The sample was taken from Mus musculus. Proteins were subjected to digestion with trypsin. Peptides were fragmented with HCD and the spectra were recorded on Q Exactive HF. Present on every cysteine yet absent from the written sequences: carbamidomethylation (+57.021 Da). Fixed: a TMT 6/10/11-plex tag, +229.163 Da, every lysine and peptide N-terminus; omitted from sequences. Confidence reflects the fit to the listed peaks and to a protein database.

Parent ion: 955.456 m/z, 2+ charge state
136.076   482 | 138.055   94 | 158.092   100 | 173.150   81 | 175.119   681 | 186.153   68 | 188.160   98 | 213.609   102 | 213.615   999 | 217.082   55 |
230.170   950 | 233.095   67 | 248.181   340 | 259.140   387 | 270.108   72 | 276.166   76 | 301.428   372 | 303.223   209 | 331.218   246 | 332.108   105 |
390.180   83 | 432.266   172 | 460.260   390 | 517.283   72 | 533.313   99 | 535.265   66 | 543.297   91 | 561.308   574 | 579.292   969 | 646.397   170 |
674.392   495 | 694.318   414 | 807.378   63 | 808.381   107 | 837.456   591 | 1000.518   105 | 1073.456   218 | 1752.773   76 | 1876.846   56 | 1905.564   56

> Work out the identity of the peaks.
175.12: y1 | 276.17: y2 | 579.29: y5 | 694.32: y6 | 1073.46: y9 | 331.22: b1 | 460.26: b2 | 561.31: b3 | 674.39: b4 | 837.46: b5 | 1000.52: b6 | 158.09: y1-NH3 | 259.14: y2-NH3 | 390.18: y3-NH3 | 543.30: b3-H2O | 303.22: a1 | 432.27: a2 | 533.31: a3 | 646.40: a4 | 217.08: int(TD) | 233.10: int(MT) | 332.11: int(TDD) | 136.08: imm Y | 230.17: whole tag

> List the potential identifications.
TETLYYTDDTAMTR
Certainty: 99%

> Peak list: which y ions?
y1, y2, y5, y6 and y9.

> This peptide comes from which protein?
ADP-ribosylhydrolase ARH3 (Adprs, Q8CG72), residues 76 to 89.

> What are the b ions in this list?
b1, b2, b3, b4, b5 and b6.

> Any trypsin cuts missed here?
No site was missed.